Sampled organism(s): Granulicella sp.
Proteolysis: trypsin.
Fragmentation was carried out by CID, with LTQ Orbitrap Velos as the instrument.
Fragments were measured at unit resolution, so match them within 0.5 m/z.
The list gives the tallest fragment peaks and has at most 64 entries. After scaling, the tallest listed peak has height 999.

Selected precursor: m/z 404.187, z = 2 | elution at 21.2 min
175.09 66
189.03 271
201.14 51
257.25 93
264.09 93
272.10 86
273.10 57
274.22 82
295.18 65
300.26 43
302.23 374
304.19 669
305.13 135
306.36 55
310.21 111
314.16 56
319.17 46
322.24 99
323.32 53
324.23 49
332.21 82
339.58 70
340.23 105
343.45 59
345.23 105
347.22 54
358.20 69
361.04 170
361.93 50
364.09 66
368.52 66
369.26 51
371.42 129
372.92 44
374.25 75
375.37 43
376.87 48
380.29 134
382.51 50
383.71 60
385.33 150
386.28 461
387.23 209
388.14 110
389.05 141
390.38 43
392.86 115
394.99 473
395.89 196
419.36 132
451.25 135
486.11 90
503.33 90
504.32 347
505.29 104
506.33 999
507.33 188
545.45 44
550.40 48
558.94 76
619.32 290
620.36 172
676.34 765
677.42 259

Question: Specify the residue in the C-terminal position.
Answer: Arginine, symbol R.

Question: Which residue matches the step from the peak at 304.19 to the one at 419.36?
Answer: The gap amounts to 115.17; the matching residue is aspartate (D) at residue mass 115.03.

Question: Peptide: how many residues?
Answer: It contains 7 residues.

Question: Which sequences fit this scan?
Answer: MGISDER
ID confidence: confident

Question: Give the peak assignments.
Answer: {"175.09": "y1", "189.03": "b2", "274.22": "a3", "302.23": "b3", "304.19": "y2", "310.21": "y5++", "389.05": "b4", "394.99": "precursor-H2O++", "419.36": "y3", "504.32": "b5", "505.29": "b5 iso1", "506.33": "y4", "507.33": "y4 iso1", "619.32": "y5", "676.34": "y6", "677.42": "y6 iso1"}

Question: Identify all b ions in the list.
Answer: b2, b3, b4 and b5.

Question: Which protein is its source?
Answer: Carbamoyl phosphate synthase large chain (carB, A0A7W7ZDL1, Granulicella aggregans), residues 498 to 504 (not unique: other genes encoding it, 1).